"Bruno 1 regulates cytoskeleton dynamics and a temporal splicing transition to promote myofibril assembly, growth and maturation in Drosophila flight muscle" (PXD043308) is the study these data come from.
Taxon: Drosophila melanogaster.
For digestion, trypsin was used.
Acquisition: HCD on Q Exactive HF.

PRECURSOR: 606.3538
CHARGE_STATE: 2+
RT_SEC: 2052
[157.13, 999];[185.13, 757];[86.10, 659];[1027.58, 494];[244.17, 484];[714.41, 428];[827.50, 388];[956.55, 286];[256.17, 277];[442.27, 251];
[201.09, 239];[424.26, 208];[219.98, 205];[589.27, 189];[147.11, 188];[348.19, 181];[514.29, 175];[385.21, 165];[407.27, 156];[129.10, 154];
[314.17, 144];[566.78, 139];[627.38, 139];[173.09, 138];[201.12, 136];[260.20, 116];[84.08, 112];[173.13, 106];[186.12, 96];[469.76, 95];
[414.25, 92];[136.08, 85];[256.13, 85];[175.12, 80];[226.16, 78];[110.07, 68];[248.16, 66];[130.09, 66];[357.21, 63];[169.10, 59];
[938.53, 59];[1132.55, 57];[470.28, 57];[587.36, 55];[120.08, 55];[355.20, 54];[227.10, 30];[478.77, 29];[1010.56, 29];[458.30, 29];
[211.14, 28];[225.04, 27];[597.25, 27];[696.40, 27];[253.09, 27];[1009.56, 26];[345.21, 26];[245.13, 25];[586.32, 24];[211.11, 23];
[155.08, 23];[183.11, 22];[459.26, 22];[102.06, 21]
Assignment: ALAELSK[+57.0215]PTPK, moderate, 75%
Neutral mass: 1210.693 Da
Fragment assignments: 84.08 = imm. K-NH3; 86.10 = imm. L/I; 102.06 = imm. E; 129.10 = y1-H2O+; 130.09 = y1-NH3+; 147.11 = y1+; 157.13 = a2+; 173.09 = internal-AE-CO; 173.13 = internal-LS-CO; 183.11 = internal-LS-H2O; 185.13 = b2+; 201.09 = internal-AE; 201.12 = internal-LS; 226.16 = y2-H2O+; 244.17 = y2+; 256.17 = b3+; 314.17 = internal-LAE; 345.21 = y3+; 357.21 = a4+; 385.21 = b4+; 414.25 = y7++; 424.26 = y4-H2O+; 442.27 = y4+; 478.77 = y8++; 514.29 = y9++; 627.38 = y5+; 714.41 = y6+; 827.50 = y7+; 938.53 = y8-H2O+; 956.55 = y8+; 1010.56 = y9-NH3+; 1027.58 = y9+